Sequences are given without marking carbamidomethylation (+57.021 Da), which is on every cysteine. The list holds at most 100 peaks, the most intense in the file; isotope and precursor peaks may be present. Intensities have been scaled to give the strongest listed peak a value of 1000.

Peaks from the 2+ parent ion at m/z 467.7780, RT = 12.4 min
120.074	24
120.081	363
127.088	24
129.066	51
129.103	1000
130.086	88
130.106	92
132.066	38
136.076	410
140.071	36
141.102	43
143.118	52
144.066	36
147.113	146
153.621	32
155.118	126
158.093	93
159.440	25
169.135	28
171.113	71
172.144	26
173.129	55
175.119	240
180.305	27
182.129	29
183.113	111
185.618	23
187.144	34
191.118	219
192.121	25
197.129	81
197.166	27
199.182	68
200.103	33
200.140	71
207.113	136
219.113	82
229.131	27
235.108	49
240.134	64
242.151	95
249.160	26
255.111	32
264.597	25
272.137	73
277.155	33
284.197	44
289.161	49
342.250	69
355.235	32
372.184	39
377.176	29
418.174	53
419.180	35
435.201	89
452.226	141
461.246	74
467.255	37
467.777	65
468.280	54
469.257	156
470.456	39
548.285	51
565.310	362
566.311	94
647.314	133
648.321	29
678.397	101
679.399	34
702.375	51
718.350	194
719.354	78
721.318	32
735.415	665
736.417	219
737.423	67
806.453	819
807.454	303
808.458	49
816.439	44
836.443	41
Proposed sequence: KAGIIYNR, very strong, 99%
Chemical formula: C42H71N13O11
Matched intensity: 53%
Cleavages seen: 7 of 7
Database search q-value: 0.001
Order not fixed by the main ion series: none
Labelled peaks: 175.119 -> y1 +R, 289.161 -> y2 +N, 452.226 -> y3 +Y, 565.310 -> y4 +I, 678.397 -> y5 +I, 735.415 -> y6 +G, 806.453 -> y7 +A, 200.140 -> b2 +KA, 158.093 -> y1-NH3, 272.137 -> y2-NH3, 435.201 -> y3-NH3, 548.285 -> y4-NH3, 182.129 -> b2-H2O, 183.113 -> b2-NH3, 240.134 -> b3-NH3, 172.144 -> a2, 467.777 -> p++, 129.066 -> int AG, 143.118 -> int GI-CO, 171.113 -> int GI, 242.151 -> int AGI, 249.160 -> int IY-CO, 277.155 -> int IY, 284.197 -> int GII, 355.235 -> int AGII, 136.076 -> imm Y, 468.280 -> p++ 13C, 566.311 -> y4 13C, 679.399 -> y5 13C, 736.417 -> y6 13C, 737.423 -> y6 13C2, 807.454 -> y7 13C, 808.458 -> y7 13C2

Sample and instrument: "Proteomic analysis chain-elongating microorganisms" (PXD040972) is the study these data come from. Recorded for this sample: organism: Clostridium kluyveri-dominated enrichment culture; material: cell pellet; medium: mineral medium. Peptides were generated by digestion with trypsin. The peptide ions were fragmented by HCD; the mass spectrometer was Q Exactive.